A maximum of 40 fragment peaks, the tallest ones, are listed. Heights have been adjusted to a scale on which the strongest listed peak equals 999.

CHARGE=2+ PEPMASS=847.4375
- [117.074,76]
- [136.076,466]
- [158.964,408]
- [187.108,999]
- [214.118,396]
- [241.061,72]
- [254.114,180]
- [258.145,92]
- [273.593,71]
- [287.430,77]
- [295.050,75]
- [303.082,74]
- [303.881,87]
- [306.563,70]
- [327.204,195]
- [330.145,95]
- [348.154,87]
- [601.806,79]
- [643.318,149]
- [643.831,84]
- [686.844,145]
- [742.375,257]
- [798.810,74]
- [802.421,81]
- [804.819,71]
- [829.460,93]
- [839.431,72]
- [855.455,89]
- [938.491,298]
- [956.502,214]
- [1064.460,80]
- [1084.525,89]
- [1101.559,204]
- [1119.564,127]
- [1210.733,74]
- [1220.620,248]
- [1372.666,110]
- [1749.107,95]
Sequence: VNLGSGN[+0.9840]VLTYTTSVAP - probable, 85%; alternatively none of these - outside chance, 15%
PTMs: deamidation on N7
Chemical formula: C74H120N18O27
Calculated monoisotopic mass: 1692.8570 Da
Share of listed intensity explained: 57%
Bonds covered: 8 of 16
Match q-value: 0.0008
Protein match: Putative prepilin peptidase (NCAV_1343, A0A2K5ASB4)
Residues: 158-174
Organism: Candidatus Nitrosocaldus
Neutral mass: 1692.860 Da
Stretches of unproven order: V1-N2, G4-V8, T13-V15, A16-P17
Assigned peaks:
* 187.108 = y2+
* 214.118 = b2+
* 327.204 = b3+
* 742.375 = b8+
* 855.455 = b9+
* 956.502 = b10+
* 1119.564 = b11+
* 1220.620 = b12+
* 938.491 = b10-H2O+
* 1101.559 = b11-H2O+
* 258.145 = internal LGS
* 136.076 = Y immonium

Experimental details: This one is from Candidatus Nitrosocaldus cavascurensis. Sample conditions: material: cell membrane fraction; medium: freshwater medium with 1 mM ammonium chloride and 1 mM pyruvate; setting: bioreactor batch culture at 68 °C, pH 7.0; extract: n-dodecyl-beta-D-maltoside solubilized membrane proteins, blue-native PAGE gel bands. The peptides result from digestion with trypsin. Analysis was carried out on Q Exactive HF. Fragments with a clear isotope pattern were recalculated as singly charged ions.